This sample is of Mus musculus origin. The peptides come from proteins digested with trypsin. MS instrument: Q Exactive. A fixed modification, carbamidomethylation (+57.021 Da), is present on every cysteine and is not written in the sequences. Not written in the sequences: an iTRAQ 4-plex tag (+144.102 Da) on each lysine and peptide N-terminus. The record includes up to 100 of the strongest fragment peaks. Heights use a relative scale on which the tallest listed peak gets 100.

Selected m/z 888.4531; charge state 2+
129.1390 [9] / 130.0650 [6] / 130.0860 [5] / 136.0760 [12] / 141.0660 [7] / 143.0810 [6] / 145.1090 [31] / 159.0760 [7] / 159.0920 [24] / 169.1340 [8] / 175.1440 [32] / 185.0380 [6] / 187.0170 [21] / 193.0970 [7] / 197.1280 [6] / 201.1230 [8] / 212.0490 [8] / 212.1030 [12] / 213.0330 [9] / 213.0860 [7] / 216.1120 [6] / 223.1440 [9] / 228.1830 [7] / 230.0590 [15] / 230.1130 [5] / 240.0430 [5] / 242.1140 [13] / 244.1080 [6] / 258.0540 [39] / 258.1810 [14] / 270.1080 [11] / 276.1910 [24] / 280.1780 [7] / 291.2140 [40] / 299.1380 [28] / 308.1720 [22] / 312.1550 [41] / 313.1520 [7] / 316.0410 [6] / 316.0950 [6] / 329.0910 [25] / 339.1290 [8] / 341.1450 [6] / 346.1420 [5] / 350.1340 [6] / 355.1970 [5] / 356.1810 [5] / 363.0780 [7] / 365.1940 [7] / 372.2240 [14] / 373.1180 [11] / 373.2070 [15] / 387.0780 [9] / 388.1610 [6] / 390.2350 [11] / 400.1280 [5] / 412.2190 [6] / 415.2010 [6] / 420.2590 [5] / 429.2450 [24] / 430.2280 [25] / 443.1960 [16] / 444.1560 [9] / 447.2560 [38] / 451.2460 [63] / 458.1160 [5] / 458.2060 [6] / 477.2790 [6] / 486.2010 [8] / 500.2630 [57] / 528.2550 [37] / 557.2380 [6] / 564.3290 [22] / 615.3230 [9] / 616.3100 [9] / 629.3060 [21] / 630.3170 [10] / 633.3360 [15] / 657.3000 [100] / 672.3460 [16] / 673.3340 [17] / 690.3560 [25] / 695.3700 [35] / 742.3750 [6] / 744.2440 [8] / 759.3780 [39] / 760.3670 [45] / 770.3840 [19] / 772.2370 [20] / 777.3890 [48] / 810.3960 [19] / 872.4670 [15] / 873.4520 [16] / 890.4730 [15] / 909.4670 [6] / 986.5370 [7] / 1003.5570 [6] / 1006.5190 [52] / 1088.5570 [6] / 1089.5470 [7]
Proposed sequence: YGYEIPVDMLCK (0.99)
Calculated monoisotopic mass: 1774.8878 Da
Error: +2.2 ppm
Intensity explained: 39%
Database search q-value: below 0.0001
Measured neutral mass: 1774.892 Da
Explained peaks:
b4	657.3000
y2	451.2460
a3	500.2630
y7	1006.5190
internal PVD	312.1550
y1	291.2140
b3	528.2550
y4	695.3700
tag ion	145.1090
b1	308.1720
y3	564.3290
a4	629.3060
b5	770.3840
y5	810.3960
internal PVDM	443.1960
Imm-Y	136.0760
y9-NH3++	616.3100
b2	365.1940
a1	280.1780
internal GYE	350.1340
y6	909.4670
internal VDM	346.1420